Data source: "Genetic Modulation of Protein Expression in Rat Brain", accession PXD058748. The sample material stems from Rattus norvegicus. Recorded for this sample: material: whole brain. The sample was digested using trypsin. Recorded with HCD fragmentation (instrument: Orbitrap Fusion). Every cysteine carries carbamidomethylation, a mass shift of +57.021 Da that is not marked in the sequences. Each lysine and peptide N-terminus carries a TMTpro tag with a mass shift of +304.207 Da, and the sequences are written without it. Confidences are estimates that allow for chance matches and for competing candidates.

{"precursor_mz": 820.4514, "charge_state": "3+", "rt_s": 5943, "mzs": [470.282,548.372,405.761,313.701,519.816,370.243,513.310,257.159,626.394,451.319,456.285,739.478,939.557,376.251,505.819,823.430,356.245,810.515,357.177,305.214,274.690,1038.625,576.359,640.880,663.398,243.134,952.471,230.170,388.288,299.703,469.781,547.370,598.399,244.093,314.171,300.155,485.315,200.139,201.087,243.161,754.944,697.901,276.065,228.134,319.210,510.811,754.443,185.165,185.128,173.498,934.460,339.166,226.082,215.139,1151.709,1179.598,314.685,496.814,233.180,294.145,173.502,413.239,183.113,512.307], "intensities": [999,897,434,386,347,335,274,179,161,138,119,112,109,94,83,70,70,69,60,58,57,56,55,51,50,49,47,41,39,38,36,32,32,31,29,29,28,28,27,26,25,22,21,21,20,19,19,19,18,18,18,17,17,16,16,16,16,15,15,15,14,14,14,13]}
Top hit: AHLLAEVIENLECDPK (prob. 99%)
Formula: C96[13C]14H181N23[15N]4O33S
Calculated monoisotopic mass: 2458.3387 Da
Matched intensity: 90%
Backbone bonds with an ion: 15 of 15
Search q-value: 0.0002
Protein match: m7GpppX diphosphatase (Dcps, Q8K4F7)
Species: Rattus norvegicus
Measured neutral mass: 2458.332 Da
Residues the ladder does not order: none
What each peak is:
- y1+ +K, 451.319
- y2+ +P, 548.372
- y2++, 274.690
- y3+ +D, 663.398
- y4+ +C, 823.430
- y5+ +E, 952.471
- y7+ +NL, 1179.598
- b1+ +A, 376.251
- b2+ +H, 513.310
- b2++, 257.159
- b3+ +L, 626.394
- b3++, 313.701
- b4+ +L, 739.478
- b4++, 370.243
- b5+ +A, 810.515
- b5++, 405.761
- b6+ +E, 939.557
- b6++, 470.282
- b7+ +V, 1038.625
- b7++, 519.816
- b8+ +I, 1151.709
- b8++, 576.359
- b9++ +E, 640.880
- b10++ +N, 697.901
- b11++ +L, 754.443
- y5-H2O+, 934.460
- b7-H2O++, 510.811
- a2+, 485.315
- a3+, 598.399
- internal LA, 185.128
- internal NL-CO, 200.139
- internal AE, 201.087
- internal IE-CO, 215.139
- internal EN-H2O, 226.082
- internal NL, 228.134
- internal IE, 243.134
- internal EN, 244.093
- internal CD, 276.065
- internal AEV, 300.155
- internal LAE, 314.171
- internal IEN-H2O, 339.166
- internal IEN, 357.177
- internal LAEV, 413.239
- cleaved tag, 305.214
- b11++ iso1, 754.944